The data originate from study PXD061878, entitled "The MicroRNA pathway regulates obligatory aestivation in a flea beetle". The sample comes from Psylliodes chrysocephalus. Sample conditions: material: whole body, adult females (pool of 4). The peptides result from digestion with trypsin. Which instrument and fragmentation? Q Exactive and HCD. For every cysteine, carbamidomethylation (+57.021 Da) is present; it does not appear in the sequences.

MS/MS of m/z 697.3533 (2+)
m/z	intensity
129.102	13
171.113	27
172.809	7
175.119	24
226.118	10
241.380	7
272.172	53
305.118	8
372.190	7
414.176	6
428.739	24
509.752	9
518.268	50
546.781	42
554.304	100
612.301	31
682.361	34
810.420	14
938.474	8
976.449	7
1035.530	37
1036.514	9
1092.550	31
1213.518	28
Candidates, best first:
1. VAMGPQQQPGQPR [99%]
Cleavages seen: 9 of 12; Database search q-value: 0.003; Precursor neutral mass: 1392.692 Da; Stretches of unproven order: V1-A2, P9-Q11
Peak assignments: y1 +R at 175.119, y2 +P at 272.172, y5 +PGQ at 554.304, y6 +Q at 682.361, y7 +Q at 810.420, y8 +Q at 938.474, y9 +P at 1035.530, y9++ at 518.268, y10 +G at 1092.550, y10++ at 546.781, y11++ +M at 612.301, b2 +VA at 171.113, y9-NH3++ at 509.752, internal PQ at 226.118